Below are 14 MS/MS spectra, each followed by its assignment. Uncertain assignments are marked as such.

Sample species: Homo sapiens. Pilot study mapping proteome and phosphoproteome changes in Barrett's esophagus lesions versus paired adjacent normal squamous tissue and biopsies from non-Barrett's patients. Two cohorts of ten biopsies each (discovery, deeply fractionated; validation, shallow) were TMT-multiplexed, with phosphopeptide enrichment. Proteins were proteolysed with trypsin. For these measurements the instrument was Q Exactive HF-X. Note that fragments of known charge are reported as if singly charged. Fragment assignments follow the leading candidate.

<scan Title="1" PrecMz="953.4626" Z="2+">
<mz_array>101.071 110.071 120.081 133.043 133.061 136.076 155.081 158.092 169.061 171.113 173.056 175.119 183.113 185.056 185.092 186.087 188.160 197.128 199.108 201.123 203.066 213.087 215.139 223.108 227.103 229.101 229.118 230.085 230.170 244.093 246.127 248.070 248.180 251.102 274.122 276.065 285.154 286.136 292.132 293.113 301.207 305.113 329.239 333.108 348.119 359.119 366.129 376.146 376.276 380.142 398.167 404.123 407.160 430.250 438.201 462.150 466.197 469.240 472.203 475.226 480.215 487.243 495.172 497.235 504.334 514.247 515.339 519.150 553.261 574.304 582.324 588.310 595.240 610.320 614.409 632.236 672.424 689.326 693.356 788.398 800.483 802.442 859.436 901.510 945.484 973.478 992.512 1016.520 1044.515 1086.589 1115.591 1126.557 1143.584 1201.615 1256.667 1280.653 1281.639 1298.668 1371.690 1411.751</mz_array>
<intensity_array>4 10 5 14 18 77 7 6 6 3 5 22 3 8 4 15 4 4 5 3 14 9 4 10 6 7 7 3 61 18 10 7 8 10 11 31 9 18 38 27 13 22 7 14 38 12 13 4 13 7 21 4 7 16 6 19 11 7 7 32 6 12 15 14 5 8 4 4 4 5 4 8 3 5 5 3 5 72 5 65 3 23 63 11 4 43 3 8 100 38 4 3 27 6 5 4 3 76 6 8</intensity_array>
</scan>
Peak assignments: 292.132 = y2 +C[Carbamidomethyl]I, 407.160 = y3 +D, 301.207 = b1 +[TMT6plex]-A, 430.250 = b2 +E, 574.304 = b4 +GS, 689.326 = b5 +D, 788.398 = b6 +V, 859.436 = b7 +A, 973.478 = b8 +N, 1044.515 = b9 +A, 1143.584 = b10 +V, 1256.667 = b11 +L, 1371.690 = b12 +D, 274.122 = y2-H2O, 632.236 = y6-H2O, 1126.557 = b10-NH3, 945.484 = a8, 1016.520 = a9, 1115.591 = a10, 244.093 = DGA internal, 285.154 = VAN internal, 359.119 = DGAD internal, 404.123 = GADC[Carbamidomethyl] internal, 133.043 = C(cam) immonium, 230.170 = cleaved tag
Proposed peptide: [TMT6plex]-AEGSDVANAVLDGADC[Carbamidomethyl]I 90%
Calculated mass: 1904.8989 Da | Cleavages seen: 13 of 16 | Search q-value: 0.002 | From protein: Pyruvate kinase PKM (PKM, P14618) | Location: 343-359 | Cleavage: one end was not made by the enzyme | Residues whose order the peaks leave open: G3-S4, G13-A14, C16-I17

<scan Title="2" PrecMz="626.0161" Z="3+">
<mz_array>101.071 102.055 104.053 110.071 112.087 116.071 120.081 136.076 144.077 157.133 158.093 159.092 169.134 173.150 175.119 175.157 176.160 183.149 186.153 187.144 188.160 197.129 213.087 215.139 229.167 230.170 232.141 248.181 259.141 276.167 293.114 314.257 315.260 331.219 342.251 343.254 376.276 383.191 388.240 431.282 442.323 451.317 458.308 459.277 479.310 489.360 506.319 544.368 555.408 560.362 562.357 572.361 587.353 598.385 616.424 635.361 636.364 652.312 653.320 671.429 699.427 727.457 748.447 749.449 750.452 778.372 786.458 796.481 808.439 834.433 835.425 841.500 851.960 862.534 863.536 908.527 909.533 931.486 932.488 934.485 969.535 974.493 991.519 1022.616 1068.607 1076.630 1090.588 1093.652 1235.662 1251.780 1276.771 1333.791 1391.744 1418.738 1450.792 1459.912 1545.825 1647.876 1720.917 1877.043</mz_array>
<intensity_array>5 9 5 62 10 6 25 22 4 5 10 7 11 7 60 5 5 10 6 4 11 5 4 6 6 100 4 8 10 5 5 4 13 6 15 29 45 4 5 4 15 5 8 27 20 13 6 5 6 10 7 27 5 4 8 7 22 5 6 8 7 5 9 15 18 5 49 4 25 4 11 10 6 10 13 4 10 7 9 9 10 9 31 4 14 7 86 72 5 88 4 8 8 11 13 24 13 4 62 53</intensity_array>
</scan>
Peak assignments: 175.119 = y1 +R, 232.141 = y2 +G, 458.308 = y4 +LL, 587.353 = y5 +E, 969.535 = y9, 1068.607 = y10 +V, 1545.825 = y15, 331.219 = b1 +[TMT6plex]-T, 388.240 = b2 +G, 459.277 = b3 +A, 572.361 = b4 +I, 671.429 = b5 +V, 808.439 = b6 +D[Cation:Na], 1418.738 = b12, 158.093 = y1-NH3, 431.282 = a3, 544.368 = a4, 102.055 = E immonium, 112.087 = R-NH3 immonium, 230.170 = cleaved tag
Proposed peptide: [TMT6plex]-TGAIVDVPVGEELLGR with a sodium ion in place of a proton (+21.982 Da); the site is not settled 90%
From protein: ATP synthase F(1) complex subunit alpha, mitochondrial (ATP5F1A, P25705) | Location: 134-149

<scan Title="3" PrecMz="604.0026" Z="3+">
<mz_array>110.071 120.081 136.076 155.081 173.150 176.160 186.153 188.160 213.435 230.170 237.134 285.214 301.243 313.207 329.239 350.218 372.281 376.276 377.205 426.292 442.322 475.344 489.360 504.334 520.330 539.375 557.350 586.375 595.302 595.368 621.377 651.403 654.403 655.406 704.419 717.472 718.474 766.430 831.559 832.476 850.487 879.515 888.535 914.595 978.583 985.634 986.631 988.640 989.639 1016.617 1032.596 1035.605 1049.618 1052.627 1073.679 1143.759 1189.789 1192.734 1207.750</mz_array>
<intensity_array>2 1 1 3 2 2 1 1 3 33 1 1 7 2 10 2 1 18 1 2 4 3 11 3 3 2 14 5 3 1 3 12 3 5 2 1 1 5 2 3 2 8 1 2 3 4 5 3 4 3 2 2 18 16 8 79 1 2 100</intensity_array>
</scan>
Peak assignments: 376.276 = y1 +K[TMT6plex], 520.330 = y3 +GS, 621.377 = y4 +T, 888.535 = y7 +PGL, 237.134 = b2 +VH, 350.218 = b3 +L, 595.302 = b5 +MN, 110.071 = H immonium, 230.170 = cleaved tag
Proposed peptide: VHLMNPMVPGLTGSK[TMT6plex] 80%

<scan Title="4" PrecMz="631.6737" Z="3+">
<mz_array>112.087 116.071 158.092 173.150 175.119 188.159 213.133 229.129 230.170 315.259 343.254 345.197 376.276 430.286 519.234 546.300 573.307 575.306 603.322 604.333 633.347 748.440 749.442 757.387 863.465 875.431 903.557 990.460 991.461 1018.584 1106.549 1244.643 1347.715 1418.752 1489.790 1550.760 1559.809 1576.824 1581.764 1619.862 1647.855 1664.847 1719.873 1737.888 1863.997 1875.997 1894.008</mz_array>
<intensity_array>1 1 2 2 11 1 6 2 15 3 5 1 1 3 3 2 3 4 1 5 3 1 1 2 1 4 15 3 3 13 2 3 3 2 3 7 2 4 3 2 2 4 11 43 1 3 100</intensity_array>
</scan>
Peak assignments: 175.119 = y1 +R, 546.300 = y6, 903.557 = y7 +K[TMT6plex], 1018.584 = y8 +D, 1550.760 = y13, 343.254 = b1 +[TMT6plex]-L, 430.286 = b2 +S, 875.431 = b6, 990.460 = b7 +D, 1347.715 = b8 +K[TMT6plex], 1418.752 = b9 +A, 1489.790 = b10 +A, 1576.824 = b11 +S, 1647.855 = b12 +A, 158.092 = y1-NH3, 229.129 = y2-NH3, 1244.643 = y10-NH3, 315.259 = a1, 1619.862 = a12, 112.087 = R-NH3 immonium, 230.170 = cleaved tag, 991.461 = b7 iso1
Proposed peptide: [TMT6plex]-LSSDQN[Deamidated]DK[TMT6plex]AASAAR 95%
Calculated mass: 1892.0005 Da | Cleavages seen: 10 of 13 | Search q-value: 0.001 | From protein: Lamin-B2 (LMNB2, Q03252) | Location: 291-304 | Residues whose order the peaks leave open: S3-N6

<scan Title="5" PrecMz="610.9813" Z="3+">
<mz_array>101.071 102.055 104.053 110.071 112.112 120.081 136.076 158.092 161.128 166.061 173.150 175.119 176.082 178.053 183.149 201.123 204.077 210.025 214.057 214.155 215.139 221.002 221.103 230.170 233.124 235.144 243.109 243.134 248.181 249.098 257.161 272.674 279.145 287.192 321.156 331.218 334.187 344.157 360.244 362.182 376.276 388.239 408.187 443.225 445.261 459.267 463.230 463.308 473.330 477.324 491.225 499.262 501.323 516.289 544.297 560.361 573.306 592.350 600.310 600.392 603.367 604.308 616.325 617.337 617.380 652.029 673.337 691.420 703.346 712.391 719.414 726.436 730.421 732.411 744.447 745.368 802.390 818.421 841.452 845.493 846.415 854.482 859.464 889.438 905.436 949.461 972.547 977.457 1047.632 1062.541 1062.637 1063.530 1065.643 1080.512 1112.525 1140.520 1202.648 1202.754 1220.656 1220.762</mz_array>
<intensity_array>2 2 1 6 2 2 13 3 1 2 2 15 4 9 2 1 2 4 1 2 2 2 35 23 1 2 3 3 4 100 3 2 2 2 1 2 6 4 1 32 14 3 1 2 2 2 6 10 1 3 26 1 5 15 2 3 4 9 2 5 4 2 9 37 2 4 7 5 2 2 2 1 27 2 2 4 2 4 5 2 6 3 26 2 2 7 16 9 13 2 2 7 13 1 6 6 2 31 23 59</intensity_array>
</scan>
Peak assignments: 376.276 = y1 +K[TMT6plex], 463.308 = y2 +S, 592.350 = y3 +E, 691.420 = y4 +V, 854.482 = y5 +Y, 616.325 = b3 +[TMT6plex]-RDD, 745.368 = b4 +E, 846.415 = b5 +T, 977.457 = b6 +M, 1140.520 = b7 +Y, 818.421 = a5, 949.461 = a6, 1112.525 = a7, 102.055 = E immonium, 104.053 = M immonium, 136.076 = Y immonium, 230.170 = cleaved tag
Proposed peptide: [TMT6plex]-RDDETMYVESK[TMT6plex] 90%
Calculated mass: 1829.9235 Da | Cleavages seen: 8 of 10 | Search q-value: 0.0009 | From protein: Actin-related protein 2/3 complex subunit 2 (ARPC2, O15144) | Location: 147-157 | Cleavage: one end was not made by the enzyme | Residues whose order the peaks leave open: R1-D3

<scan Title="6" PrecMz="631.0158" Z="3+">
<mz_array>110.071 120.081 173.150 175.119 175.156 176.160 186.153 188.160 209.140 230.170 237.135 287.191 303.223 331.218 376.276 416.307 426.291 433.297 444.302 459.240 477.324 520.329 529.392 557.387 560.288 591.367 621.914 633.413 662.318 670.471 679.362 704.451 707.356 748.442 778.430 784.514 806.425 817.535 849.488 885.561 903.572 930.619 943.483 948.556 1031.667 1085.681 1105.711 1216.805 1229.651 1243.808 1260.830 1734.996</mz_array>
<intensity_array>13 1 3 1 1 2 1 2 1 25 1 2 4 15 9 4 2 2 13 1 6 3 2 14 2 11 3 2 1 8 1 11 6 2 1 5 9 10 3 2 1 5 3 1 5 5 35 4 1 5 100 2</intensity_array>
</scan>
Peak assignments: 376.276 = y1 +K[TMT6plex], 433.297 = y2 +G, 520.329 = y3 +S, 633.413 = y4 +L, 748.442 = y5 +D, 849.488 = y6 +T, 948.556 = y7 +V, 459.240 = b2 +[TMT6plex]-ND, 560.288 = b3 +T, 707.356 = b4 +F, 806.425 = b5 +V, 943.483 = b6 +H, 679.362 = a4, 778.430 = a5, 110.071 = H immonium, 120.081 = F immonium, 230.170 = cleaved tag
Proposed peptide: [TMT6plex]-NDTFVHVTDLSGK[TMT6plex] 99%
Calculated mass: 1890.0253 Da | Cleavages seen: 11 of 12 | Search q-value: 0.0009 | From protein: Small ribosomal subunit protein uS11 (RPS14, P62263) | Location: 38-50 | Cleavage: one end was not made by the enzyme | Residues whose order the peaks leave open: N1-D2

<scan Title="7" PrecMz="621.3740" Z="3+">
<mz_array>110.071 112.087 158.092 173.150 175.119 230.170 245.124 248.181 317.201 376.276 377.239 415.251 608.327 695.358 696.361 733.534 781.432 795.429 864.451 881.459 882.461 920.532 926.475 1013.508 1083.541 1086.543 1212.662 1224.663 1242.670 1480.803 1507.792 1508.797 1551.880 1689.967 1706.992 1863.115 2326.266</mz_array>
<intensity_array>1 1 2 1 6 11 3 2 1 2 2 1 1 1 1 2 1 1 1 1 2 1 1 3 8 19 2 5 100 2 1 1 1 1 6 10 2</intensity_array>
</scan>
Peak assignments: 376.276 = y1 +K[TMT6plex], 733.534 = y2 +K[TMT6plex], 377.239 = b1 +[TMT6plex]-F, 230.170 = cleaved tag
Proposed peptide: [TMT6plex]-FIQQGGGPDK[TMT6plex]K[TMT6plex] 50%

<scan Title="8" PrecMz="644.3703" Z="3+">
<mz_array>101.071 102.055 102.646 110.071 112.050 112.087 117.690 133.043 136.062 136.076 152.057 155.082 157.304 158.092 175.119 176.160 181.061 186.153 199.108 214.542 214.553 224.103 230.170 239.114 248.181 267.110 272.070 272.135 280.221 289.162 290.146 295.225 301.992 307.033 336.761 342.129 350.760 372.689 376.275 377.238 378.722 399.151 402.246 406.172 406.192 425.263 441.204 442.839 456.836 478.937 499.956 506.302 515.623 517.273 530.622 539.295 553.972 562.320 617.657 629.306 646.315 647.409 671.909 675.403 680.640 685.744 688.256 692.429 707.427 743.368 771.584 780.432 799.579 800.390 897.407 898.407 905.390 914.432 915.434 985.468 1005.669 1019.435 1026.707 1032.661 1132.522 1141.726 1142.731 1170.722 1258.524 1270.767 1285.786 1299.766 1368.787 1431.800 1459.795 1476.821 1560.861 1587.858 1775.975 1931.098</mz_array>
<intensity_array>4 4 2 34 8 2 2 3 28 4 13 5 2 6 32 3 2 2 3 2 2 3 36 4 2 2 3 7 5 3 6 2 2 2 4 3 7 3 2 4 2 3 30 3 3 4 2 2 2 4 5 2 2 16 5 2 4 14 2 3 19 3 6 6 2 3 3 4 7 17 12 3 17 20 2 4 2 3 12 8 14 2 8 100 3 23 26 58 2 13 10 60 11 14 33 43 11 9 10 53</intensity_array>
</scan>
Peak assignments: 175.119 = y1 +R, 290.146 = y2 +D, 646.315 = y6, 905.390 = y9 +SGN[Deamidated], 1019.435 = y10 +N, 1132.522 = y11 +I, 350.760 = b2 2+ +[TMT6plex]-K[TMT6plex]L, 799.579 = b3 +V, 456.836 = b4 2+ +I, 1026.707 = b5 +N, 1285.786 = b8 +SGN[Deamidated], 671.909 = b9 2+ +G, 707.427 = b10 2+ +A, 158.092 = y1-NH3, 272.135 = y2-H2O, 771.584 = a3, 1931.098 = parent, 102.055 = E immonium, 112.087 = R-NH3 immonium, 230.170 = cleaved tag
Proposed peptide: [TMT6plex]-K[TMT6plex]LVINSGN[Deamidated]GAVEDR 85%
Calculated mass: 1930.0889 Da | Cleavages seen: 9 of 13 | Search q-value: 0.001 | From protein: CD44 antigen (CD44, P16070) | Location: 681-694 | Residues whose order the peaks leave open: K1-L2, S6-N8, V11-E12

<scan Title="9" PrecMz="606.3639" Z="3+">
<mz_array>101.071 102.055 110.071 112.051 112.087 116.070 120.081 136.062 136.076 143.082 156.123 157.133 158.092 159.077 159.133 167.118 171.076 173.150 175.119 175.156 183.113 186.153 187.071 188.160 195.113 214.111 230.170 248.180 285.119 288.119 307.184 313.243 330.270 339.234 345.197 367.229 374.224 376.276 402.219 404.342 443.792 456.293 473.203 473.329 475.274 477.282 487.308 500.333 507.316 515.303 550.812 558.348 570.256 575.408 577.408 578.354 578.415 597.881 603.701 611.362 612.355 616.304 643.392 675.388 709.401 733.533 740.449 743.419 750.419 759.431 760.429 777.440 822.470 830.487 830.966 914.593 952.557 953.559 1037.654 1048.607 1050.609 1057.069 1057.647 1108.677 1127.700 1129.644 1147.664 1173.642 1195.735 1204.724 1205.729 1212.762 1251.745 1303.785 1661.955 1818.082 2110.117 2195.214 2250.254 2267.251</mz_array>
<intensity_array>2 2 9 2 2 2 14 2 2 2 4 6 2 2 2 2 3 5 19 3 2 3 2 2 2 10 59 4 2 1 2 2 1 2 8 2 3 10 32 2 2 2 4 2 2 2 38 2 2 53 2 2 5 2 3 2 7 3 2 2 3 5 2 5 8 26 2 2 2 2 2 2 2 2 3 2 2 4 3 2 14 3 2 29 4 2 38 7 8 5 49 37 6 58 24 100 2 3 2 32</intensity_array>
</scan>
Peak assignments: 376.276 = y1 +K[TMT6plex], 733.533 = y2 +K[TMT6plex], 1108.677 = y5 +PYD, 1205.729 = y6 +P, 345.197 = b1 +[TMT6plex]-D, 402.219 = b2 +G, 515.303 = b3 +I, 612.355 = b4 +P, 709.401 = b5 +P, 374.224 = a2, 487.308 = a3, 473.203 = PPYD internal, 570.256 = PPPYD internal, 136.076 = Y immonium, 230.170 = cleaved tag
Proposed peptide: [TMT6plex]-DGIPPPYDK[TMT6plex]K[TMT6plex] 99%
Calculated mass: 1816.0703 Da | Cleavages seen: 7 of 9 | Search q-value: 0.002 | Cleavage: one end was not made by the enzyme | Residues whose order the peaks leave open: P6-D8

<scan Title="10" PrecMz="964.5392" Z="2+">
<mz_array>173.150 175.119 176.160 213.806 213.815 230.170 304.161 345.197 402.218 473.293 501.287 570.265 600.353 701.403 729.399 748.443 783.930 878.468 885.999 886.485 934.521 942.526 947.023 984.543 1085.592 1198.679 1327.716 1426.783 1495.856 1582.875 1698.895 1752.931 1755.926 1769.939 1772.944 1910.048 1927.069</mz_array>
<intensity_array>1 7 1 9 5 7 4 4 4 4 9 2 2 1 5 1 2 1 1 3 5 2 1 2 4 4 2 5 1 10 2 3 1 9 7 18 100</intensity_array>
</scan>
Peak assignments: 175.119 = y1 +R, 304.161 = y2 +E, 570.265 = y4 +HE, 984.543 = y6 +GK[TMT6plex], 1085.592 = y7 +T, 1198.679 = y8 +I, 1327.716 = y9 +E, 1426.783 = y10 +V, 1582.875 = y12 +GV, 345.197 = b1 +[TMT6plex]-D, 402.218 = b2 +G, 501.287 = b3 +V, 600.353 = b4 +V, 729.399 = b5 +E, 473.293 = a3, 701.403 = a5, 1927.069 = parent, 230.170 = cleaved tag
Proposed peptide: [TMT6plex]-DGVVEITGK[TMT6plex]HEER selected as M+1 99%
Calculated mass: 1926.0576 Da | Cleavages seen: 10 of 12 | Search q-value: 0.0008 | From protein: Heat shock protein beta-1 (HSPB1, P04792) | Location: 115-127 | Residues whose order the peaks leave open: G8-K9, H10-E11

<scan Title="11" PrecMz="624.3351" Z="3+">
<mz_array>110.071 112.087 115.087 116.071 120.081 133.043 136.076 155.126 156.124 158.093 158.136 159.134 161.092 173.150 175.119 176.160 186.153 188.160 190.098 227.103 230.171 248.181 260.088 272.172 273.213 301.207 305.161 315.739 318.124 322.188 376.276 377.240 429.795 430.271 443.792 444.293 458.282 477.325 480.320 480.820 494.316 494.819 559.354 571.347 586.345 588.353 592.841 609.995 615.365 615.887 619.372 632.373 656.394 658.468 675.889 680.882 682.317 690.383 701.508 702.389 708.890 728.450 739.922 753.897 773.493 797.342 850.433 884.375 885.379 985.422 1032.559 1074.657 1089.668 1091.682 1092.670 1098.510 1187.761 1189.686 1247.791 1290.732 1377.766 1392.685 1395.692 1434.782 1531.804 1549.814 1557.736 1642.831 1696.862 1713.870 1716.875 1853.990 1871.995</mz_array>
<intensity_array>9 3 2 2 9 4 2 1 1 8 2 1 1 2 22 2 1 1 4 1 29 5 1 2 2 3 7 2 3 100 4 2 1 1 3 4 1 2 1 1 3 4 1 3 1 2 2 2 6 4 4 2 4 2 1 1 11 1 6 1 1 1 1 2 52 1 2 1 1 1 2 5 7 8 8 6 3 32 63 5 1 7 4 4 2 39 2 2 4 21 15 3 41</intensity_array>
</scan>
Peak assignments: 175.119 = y1 +R, 322.188 = y2 +F, 682.317 = y6, 797.342 = y7 +D, 884.375 = y8 +S, 985.422 = y9 +T, 1098.510 = y10 +I, 301.207 = b1 +[TMT6plex]-A, 658.468 = b2 +K[TMT6plex], 773.493 = b3 +D, 443.792 = b4 2+ +I, 494.316 = b5 2+ +T, 1074.657 = b6 +S, 1189.686 = b7 +D, 1290.732 = b8 +T, 1377.766 = b9 +S, 1434.782 = b10 +G, 1549.814 = b11 +D, 158.093 = y1-NH3, 305.161 = y2-NH3, 586.345 = b7-H2O 2+, 708.890 = b10-H2O 2+, 1531.804 = b11-H2O, 273.213 = a1, 260.088 = SGD internal, 112.087 = R-NH3 immonium, 120.081 = F immonium, 230.171 = cleaved tag, 494.819 = b5 2+ iso1, 885.379 = y8 iso1
Proposed peptide: [TMT6plex]-AK[TMT6plex]DITSDTSGDFR 99%
Calculated mass: 1869.9838 Da | Cleavages seen: 12 of 12 | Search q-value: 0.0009 | From protein: Annexin A1 (ANXA1, P04083) | Location: 165-177 | Cleavage: one end was not made by the enzyme | Residues whose order the peaks leave open: none

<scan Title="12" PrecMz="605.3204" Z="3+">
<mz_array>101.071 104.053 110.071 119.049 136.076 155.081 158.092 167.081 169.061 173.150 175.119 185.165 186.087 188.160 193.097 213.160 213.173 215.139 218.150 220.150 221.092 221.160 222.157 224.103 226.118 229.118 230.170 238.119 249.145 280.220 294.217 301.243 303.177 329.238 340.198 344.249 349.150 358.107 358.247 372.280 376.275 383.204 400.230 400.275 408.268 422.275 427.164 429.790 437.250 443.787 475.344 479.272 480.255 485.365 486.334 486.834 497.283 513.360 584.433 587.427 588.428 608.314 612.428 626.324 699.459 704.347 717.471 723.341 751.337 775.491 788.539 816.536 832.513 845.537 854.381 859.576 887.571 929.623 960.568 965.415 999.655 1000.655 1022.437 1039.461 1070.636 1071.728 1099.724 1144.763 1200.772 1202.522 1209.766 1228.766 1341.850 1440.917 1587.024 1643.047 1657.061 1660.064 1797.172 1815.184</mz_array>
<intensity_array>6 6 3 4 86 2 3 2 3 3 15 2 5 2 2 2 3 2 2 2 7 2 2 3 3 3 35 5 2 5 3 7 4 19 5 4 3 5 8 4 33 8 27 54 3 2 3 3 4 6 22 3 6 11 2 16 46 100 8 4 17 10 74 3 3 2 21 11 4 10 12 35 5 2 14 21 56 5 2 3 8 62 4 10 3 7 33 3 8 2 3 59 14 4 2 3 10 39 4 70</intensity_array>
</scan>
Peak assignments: 175.119 = y1 +R, 303.177 = y3 +GA, 400.230 = y4 +P, 497.283 = y5 +P, 249.145 = y5 2+, 626.324 = y6 +E, 723.341 = y7 +N[Ammonia-loss], 854.381 = y8 +M, 1039.461 = y10 +GQ, 1202.522 = y11 +Y, 329.238 = b1 +[TMT6plex]-V, 400.275 = b2 +A, 513.360 = b3 +L, 612.428 = b4 +V, 775.491 = b5 +Y, 832.513 = b6 +G, 960.568 = b7 +Q, 158.092 = y1-NH3, 383.204 = y4-NH3, 480.255 = y5-NH3, 608.314 = y6-H2O, 965.415 = y9-NH3, 1022.437 = y10-NH3, 301.243 = a1, 372.280 = a2, 485.365 = a3, 584.433 = a4, 155.081 = PG internal, 185.165 = LV-CO internal, 186.087 = GQ internal, 193.097 = YG-CO internal, 213.160 = LV internal, 221.092 = YG internal, 226.118 = PGA internal, 349.150 = YGQ internal, 358.107 = MN[Ammonia-loss]E internal, 101.071 = Q immonium, 104.053 = M immonium, 136.076 = Y immonium, 230.170 = cleaved tag
Proposed peptide: [TMT6plex]-VALVYGQMN[Ammonia-loss]EPPGAR 70%

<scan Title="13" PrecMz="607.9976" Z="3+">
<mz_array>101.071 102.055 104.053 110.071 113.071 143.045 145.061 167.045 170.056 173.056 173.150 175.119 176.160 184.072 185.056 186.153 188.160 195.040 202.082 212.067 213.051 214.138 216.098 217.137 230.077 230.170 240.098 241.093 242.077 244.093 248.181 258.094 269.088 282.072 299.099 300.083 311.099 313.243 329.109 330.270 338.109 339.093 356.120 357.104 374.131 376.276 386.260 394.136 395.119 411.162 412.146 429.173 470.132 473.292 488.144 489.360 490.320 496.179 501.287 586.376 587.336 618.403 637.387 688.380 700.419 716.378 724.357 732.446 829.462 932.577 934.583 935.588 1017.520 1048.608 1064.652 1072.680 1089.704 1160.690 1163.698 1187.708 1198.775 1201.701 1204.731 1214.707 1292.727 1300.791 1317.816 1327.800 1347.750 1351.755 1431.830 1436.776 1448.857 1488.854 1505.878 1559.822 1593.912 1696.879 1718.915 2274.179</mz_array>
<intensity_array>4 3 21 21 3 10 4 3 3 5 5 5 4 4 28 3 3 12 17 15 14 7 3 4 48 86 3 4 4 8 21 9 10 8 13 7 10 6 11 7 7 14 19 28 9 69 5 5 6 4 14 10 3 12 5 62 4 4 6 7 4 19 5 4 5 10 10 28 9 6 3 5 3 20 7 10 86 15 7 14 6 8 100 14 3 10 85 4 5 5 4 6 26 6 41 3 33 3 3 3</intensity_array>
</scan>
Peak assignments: 376.276 = y1 +K[TMT6plex], 489.360 = y2 +L, 618.403 = y3 +E, 732.446 = y4 +N, 1089.704 = y5 +K[TMT6plex], 1204.731 = y6 +D, 1317.816 = y7 +I, 1448.857 = y8 +M, 1505.878 = y9 +G, 230.077 = b2 +DN, 374.131 = b4 +SG, 1072.680 = y5-NH3, 1187.708 = y6-NH3, 1300.791 = y7-NH3, 1431.830 = y8-NH3, 1488.854 = y9-NH3, 212.067 = b2-H2O, 213.051 = b2-NH3, 299.099 = b3-H2O, 300.083 = b3-NH3, 356.120 = b4-H2O, 357.104 = b4-NH3, 488.144 = b5-NH3, 202.082 = a2, 145.061 = SG internal, 216.098 = NE-CO internal, 244.093 = NE internal, 473.292 = DK[TMT6plex] internal, 586.376 = IDK[TMT6plex] internal, 587.336 = DK[TMT6plex]N internal, 700.419 = IDK[TMT6plex]N internal, 716.378 = DK[TMT6plex]NE internal, 102.055 = E immonium, 104.053 = M immonium, 230.170 = cleaved tag
Proposed peptide: DNSGMIDK[TMT6plex]NELK[TMT6plex] 99%
Calculated mass: 1820.9708 Da | Cleavages seen: 10 of 11 | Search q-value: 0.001 | From protein: Programmed cell death protein 6 (PDCD6, O75340) | Location: 105-116 | Residues whose order the peaks leave open: D1-N2

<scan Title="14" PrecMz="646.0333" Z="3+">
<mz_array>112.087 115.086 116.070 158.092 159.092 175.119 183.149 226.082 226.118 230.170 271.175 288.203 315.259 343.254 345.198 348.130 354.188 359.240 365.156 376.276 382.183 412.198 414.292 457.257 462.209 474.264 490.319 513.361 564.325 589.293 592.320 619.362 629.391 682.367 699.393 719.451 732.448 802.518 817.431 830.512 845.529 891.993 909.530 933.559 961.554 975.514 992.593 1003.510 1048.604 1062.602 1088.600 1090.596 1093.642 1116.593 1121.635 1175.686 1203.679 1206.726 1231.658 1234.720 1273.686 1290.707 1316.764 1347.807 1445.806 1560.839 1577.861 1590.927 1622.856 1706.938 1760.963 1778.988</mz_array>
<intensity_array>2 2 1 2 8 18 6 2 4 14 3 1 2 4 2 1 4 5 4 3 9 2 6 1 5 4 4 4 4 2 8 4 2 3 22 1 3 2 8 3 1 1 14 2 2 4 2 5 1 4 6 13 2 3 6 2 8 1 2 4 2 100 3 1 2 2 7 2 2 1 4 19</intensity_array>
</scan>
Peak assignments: 175.119 = y1 +R, 359.240 = y3 +IA, 474.264 = y4 +D, 589.293 = y5 +N[Deamidated], 992.593 = b4, 1121.635 = b5 +E, 1234.720 = b6 +L, 1347.807 = b7 +I, 1577.861 = b9 +N[Deamidated]D, 158.092 = y1-NH3, 1445.806 = b8-NH3, 1560.839 = b9-NH3, 1093.642 = a5, 1206.726 = a6, 112.087 = R-NH3 immonium, 230.170 = cleaved tag
Proposed peptide: [TMT6plex]-NK[TMT6plex]YQELIN[Deamidated]DIAR 80%